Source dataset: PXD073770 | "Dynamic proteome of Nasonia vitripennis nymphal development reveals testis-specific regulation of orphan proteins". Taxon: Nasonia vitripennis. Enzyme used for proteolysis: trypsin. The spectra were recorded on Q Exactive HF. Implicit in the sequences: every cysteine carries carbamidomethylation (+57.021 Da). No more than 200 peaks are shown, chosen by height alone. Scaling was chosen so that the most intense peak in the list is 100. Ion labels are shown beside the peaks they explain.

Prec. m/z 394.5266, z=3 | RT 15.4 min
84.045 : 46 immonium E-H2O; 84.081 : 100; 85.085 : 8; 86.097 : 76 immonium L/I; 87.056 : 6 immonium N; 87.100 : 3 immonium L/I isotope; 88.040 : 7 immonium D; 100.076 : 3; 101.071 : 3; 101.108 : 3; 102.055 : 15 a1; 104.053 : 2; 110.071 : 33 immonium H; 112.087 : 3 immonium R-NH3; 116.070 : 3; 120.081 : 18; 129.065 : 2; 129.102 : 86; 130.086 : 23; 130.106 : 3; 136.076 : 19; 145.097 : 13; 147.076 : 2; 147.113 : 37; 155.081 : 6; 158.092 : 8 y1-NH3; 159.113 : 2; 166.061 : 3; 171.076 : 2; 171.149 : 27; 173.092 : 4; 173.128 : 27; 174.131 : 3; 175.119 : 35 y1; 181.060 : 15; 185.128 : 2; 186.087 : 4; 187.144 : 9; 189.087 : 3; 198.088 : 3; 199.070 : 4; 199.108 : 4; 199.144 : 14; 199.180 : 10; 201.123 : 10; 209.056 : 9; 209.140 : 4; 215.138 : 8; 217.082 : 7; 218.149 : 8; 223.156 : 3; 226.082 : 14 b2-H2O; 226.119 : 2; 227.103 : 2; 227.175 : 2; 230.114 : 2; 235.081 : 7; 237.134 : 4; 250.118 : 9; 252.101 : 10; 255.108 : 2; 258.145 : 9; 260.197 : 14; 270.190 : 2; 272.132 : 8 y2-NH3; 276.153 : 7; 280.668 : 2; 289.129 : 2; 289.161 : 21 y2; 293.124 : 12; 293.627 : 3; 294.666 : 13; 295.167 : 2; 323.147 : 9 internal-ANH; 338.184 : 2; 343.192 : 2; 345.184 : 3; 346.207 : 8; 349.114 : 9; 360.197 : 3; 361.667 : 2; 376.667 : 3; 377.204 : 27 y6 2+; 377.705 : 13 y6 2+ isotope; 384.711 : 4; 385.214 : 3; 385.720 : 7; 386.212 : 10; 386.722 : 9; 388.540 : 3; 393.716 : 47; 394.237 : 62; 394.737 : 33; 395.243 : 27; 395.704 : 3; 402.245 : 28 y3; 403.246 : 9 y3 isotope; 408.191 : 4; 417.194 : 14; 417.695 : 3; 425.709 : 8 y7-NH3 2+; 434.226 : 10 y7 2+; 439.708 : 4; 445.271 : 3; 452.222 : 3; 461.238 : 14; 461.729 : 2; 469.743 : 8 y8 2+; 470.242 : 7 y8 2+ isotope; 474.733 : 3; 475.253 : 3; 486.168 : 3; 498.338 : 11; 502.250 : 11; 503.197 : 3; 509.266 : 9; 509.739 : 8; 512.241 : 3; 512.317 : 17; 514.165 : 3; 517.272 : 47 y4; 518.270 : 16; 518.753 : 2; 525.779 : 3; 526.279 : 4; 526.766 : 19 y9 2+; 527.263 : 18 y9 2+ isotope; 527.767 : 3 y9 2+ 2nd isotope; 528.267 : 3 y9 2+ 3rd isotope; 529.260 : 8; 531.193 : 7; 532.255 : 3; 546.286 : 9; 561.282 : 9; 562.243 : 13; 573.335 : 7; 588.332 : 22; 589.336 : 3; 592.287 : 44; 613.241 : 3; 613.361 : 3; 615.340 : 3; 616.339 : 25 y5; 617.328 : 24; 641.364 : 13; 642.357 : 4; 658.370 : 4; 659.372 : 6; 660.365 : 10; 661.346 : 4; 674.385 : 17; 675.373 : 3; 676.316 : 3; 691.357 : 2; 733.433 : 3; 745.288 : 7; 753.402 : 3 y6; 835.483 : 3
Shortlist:
1. ENANHVDLNR (99%)
Modified residues: none
Molecular formula: C47H76N18O18
Calculated monoisotopic mass: 1180.5585 Da
Intensity explained: 29%
Protein match: Peptidase M14 domain-containing protein (A0A7M7QXF9)
Observed mass: 1180.558 Da
Residues the ladder does not order: none